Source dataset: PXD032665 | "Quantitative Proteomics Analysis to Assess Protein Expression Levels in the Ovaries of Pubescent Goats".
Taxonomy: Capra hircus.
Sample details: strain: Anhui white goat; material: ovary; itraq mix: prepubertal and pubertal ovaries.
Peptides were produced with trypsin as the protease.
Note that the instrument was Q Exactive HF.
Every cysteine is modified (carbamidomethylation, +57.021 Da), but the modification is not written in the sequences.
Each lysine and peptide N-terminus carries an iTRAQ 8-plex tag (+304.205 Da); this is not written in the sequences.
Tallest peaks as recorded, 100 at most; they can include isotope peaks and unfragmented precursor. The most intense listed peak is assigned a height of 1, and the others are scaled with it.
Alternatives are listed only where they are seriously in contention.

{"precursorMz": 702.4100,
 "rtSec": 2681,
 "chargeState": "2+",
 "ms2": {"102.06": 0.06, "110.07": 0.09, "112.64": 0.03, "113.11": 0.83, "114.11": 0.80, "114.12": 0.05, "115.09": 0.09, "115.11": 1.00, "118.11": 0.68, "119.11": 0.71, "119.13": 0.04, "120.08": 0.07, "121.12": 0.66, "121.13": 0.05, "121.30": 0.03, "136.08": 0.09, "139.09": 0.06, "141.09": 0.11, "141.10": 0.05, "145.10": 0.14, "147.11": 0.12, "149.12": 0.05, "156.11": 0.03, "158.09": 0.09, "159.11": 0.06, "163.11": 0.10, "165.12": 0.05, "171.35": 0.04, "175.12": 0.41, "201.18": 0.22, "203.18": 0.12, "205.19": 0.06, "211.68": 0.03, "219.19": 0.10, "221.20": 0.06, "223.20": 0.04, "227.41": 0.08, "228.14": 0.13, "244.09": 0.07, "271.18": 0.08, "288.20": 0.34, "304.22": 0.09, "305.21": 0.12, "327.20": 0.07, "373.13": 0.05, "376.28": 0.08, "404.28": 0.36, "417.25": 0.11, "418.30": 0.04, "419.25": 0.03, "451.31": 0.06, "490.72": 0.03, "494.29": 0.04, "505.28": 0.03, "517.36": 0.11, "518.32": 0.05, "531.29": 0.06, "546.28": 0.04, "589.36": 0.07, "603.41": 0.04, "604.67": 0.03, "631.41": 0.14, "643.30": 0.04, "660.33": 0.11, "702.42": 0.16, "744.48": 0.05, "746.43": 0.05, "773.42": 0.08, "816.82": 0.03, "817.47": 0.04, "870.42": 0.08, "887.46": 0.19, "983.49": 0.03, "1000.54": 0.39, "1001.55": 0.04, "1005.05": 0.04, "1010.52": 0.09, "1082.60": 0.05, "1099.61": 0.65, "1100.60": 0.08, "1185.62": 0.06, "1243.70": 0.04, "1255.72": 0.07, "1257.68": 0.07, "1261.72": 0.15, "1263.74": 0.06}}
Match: VLNLNEELR (prob. 99%)
Elemental formula: C54[13C]7H106N17[15N]O19 | Monoisotopic mass: 1402.8087 Da | Backbone bonds with an ion: 8 of 8 | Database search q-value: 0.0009
Fragment ions: 115.11 (reporter); 113.11 (reporter); 114.11 (reporter); 119.11 (reporter); 118.11 (reporter); 121.12 (reporter); 1099.61 (b7-NH3); 175.12 (y1); 1000.54 (y8); 404.28 (b1); 288.20 (y2); 887.46 (y7); 631.41 (b3); 228.14 (internal-LN); 305.21 (intact tag); 417.25 (y3); 517.36 (b2); 660.33 (y5); 158.09 (y1-NH3); 870.42 (y7-NH3); 271.18 (y2-NH3); 376.28 (a1); 773.42 (y6); 244.09 (internal-NE); 102.06 (imm(E)); 114.12 (reporter); 744.48 (b4); 373.13 (internal-NEE); 1001.55 (y8 13C); 603.41 (a3); 643.30 (y5-NH3); 546.28 (y4)